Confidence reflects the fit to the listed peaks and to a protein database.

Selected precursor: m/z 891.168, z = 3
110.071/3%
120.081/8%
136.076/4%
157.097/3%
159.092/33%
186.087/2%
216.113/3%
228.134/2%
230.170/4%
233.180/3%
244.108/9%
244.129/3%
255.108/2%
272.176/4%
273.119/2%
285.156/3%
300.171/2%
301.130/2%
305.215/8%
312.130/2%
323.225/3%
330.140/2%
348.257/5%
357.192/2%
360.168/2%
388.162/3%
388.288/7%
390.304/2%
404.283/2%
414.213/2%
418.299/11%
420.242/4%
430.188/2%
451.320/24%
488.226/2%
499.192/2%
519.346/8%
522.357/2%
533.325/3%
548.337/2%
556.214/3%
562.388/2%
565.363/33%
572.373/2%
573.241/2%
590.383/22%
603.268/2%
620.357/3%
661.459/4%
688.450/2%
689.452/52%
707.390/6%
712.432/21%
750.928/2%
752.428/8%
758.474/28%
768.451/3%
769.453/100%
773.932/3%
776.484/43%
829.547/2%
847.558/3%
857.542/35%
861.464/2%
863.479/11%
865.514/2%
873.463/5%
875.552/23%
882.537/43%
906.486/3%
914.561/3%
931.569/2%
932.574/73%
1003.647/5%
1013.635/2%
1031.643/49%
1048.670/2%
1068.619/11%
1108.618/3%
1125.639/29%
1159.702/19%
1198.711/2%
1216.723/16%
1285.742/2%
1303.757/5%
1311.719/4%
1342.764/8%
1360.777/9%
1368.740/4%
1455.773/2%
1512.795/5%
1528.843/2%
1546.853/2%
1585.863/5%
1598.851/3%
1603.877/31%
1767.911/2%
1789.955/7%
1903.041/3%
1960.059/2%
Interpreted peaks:
451.320	y1 +K[+304.2071]
565.363	y2 +N
712.432	y3 +F
769.453	y4 +G
882.537	y5 +L
1068.619	y6 +W
1125.639	y7 +G
1311.719	y8 +W
1368.740	y9 +G
1455.773	y10 +S
1512.795	y11 +G
418.299	b1 +[+304.2071]-L
519.346	b2 +T
590.383	b3 +A
689.452	b4 +V
776.484	b5 +S
875.552	b6 +V
932.574	b7 +G
1031.643	b8 +V
1159.702	b9 +Q
1216.723	b10 +G
1303.757	b11 +S
1360.777	b12 +G
1546.853	b13 +W
1603.877	b14 +G
1789.955	b15 +W
1903.041	b16 +L
1960.059	b17 +G
548.337	y2-17
752.428	y4-17
865.514	y5-17
1108.618	y7-17
861.464	y13-18^2
572.373	b3-18
758.474	b5-18
857.542	b6-18
914.561	b7-18
1013.635	b8-18
1198.711	b10-18
1285.742	b11-18
1342.764	b12-18
1528.843	b13-18
1585.863	b14-18
390.304	a1
562.388	a3
661.459	a4
847.558	a6
1003.647	a8
157.097	int(VG)
186.087	int(QG)
216.113	int(GW-28)
228.134	int(VQ)
244.108	int(GW)
244.129	int(SVG)
255.108	int(QGS-18)
272.176	int(WL-28)
273.119	int(QGS)
285.156	int(GVQ)
300.171	int(WL)
301.130	int(GWG)
330.140	int(QGSG)
357.192	int(GWL)
388.162	int(GSGW)
414.213	int(GWLG)
430.188	int(WGW)
120.081	immonium F
159.092	immonium W
305.215	intact tag
Top candidate: [+304.2071]-LTAVSVGVQGSGWGWLGFNK[+304.2071]
Match confidence: 0.99
Molecular formula: C112[13C]14H193N27[15N]4O32; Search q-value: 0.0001; Measured neutral mass: 2670.482 Da; Stretches of unproven order: none

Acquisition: The sample analysed here came from Rattus norvegicus. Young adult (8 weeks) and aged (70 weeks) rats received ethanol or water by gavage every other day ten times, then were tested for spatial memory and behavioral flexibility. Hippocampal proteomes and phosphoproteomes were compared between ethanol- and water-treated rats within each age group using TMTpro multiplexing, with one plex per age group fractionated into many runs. Sample conditions: material: hippocampus; time: aged (70 weeks old at start); tmt mix: ethanol gavage and water gavage rats; fraction: 3. Enzyme used for proteolysis: trypsin. Instrument used: Q Exactive HF.